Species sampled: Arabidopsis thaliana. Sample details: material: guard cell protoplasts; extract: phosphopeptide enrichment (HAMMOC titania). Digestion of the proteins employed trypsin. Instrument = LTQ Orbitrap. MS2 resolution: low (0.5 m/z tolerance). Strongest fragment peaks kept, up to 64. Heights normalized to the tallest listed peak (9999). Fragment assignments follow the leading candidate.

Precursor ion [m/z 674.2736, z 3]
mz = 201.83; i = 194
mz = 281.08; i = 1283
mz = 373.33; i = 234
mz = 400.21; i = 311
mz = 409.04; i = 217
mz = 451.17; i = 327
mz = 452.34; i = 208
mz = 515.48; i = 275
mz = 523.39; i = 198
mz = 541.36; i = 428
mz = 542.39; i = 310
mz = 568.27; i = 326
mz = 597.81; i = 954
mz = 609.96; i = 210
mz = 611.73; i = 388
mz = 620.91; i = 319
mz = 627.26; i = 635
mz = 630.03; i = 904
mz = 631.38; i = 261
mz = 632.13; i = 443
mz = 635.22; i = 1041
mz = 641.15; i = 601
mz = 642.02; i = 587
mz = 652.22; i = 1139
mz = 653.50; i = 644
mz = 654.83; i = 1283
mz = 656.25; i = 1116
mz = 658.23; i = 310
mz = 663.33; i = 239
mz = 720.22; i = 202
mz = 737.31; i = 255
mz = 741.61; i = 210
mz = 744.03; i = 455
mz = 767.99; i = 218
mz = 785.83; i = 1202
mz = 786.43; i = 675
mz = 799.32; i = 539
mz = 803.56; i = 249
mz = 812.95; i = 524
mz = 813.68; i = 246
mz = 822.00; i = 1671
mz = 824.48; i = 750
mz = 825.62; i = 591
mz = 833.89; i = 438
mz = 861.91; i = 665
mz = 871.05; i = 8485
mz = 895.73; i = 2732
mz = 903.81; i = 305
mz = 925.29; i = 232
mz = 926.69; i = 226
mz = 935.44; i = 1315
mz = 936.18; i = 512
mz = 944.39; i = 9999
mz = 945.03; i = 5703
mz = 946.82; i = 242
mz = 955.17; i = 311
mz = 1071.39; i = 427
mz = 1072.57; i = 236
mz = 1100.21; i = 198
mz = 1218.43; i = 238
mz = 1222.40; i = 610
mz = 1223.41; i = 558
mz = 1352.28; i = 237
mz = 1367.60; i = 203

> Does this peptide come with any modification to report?
Yes, as follows: phosphorylation on S8.

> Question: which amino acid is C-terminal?
Aspartate, symbol D.

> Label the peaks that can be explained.
- y2 +FD, 281.08
- y4 +GL, 451.17
- y11, 1222.40
- b7, 799.32
- b7(2+), 400.21
- b14(2+), 785.83
- b16(2+) +GL, 871.05
- b17(2+) +F, 944.39
- b6-18, 652.22
- b12-98(2+), 635.22
- b13-98(2+), 663.33
- b14-98(2+), 737.31
- b16-98(2+), 822.00
- b17-98(2+), 895.73
- b17-18(2+), 935.44
- y11 M+1, 1223.41

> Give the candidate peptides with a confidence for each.
KDEPAEES[Phospho]DGDLGFGLFD [almost certain]

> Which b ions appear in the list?
b7, b14, b16 and b17.

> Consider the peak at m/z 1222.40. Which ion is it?
Ion: y11. m/z: 1222.40. Corresponds to the last 11 residues (SDGDLGFGLFD), charge 1+.

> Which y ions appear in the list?
y2, y4 and y11.

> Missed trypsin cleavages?
1, after K1.